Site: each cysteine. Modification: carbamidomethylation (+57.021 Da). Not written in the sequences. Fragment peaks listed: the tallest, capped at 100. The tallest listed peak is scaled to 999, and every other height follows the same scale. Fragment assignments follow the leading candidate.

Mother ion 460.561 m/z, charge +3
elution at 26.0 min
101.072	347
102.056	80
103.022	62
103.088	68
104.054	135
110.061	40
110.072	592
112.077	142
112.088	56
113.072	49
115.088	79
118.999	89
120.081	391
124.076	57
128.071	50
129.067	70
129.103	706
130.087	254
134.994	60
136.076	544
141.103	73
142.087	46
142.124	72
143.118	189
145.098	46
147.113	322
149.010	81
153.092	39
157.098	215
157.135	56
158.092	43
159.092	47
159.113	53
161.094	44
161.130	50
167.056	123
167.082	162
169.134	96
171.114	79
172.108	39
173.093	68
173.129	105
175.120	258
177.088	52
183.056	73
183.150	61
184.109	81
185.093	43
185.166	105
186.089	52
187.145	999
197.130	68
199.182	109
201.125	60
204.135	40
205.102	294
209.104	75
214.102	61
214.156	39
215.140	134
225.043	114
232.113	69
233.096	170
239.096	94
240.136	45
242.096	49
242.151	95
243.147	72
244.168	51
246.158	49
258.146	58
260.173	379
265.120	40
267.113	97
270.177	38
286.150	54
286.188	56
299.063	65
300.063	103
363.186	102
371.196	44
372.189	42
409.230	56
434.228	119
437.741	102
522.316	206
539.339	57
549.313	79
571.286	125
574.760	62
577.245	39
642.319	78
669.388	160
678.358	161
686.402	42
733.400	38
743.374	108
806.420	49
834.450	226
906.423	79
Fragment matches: y1 +K = 147.113, y3 +SE = 363.186, y4 +A = 434.228, y5 +H = 571.286, y5^2+ = 286.150, y6 +A = 642.319, y7 +T = 743.374, y7^2+ = 372.189, y8 +Y = 906.423, b2 +TL = 215.140, y1-H2O = 129.103, y1-NH3 = 130.087, y2-H2O = 258.146, y3-H2O^2+ = 173.093, y4-NH3^2+ = 209.104, y10-NH3^2+ = 574.760, b2-H2O = 197.130, a2 = 187.145, immonium Q = 101.072, immonium E = 102.056, immonium M = 104.054, immonium H = 110.072, immonium Y = 136.076
Proposed peptides:
1. TLQMYTAHASEK, probability 0.99
Modified residues: none; Molecular formula: C59H94N16O20S; Intensity explained: 42%; Bond coverage: 8 of 11; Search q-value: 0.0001; Taxon: Kuenenia stuttgartiensis; Measured neutral mass: 1378.661 Da

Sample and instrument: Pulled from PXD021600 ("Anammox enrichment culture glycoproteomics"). Species in the dataset: Candidatus Kuenenia stuttgartensis and Candidatus Brocadia sapporoensis. Proteins were digested with trypsin. Spectra were acquired by HCD fragmentation; the instrument was Q Exactive.